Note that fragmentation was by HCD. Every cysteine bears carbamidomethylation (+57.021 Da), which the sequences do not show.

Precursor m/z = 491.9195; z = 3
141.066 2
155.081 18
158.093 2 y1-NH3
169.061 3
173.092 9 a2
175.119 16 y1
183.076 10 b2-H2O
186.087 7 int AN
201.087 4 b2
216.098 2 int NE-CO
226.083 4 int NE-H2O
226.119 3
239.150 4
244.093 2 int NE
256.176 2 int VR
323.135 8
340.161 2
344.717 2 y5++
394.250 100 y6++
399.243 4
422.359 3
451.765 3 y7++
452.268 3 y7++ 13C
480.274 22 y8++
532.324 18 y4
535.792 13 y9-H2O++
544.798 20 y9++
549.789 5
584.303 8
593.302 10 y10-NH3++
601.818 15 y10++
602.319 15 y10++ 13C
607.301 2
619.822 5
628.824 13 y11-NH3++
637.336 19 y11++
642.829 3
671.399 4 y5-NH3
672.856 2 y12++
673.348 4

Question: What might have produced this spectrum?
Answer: EAANEGDVRPFIR, probability 99%

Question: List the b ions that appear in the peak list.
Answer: b2.

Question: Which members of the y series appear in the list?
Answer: y1, y4, y5, y6, y7, y8, y9, y10, y11 and y12.

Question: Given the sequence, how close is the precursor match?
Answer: The calculated value is m/z 491.9197, and the resulting error is -0.4 ppm.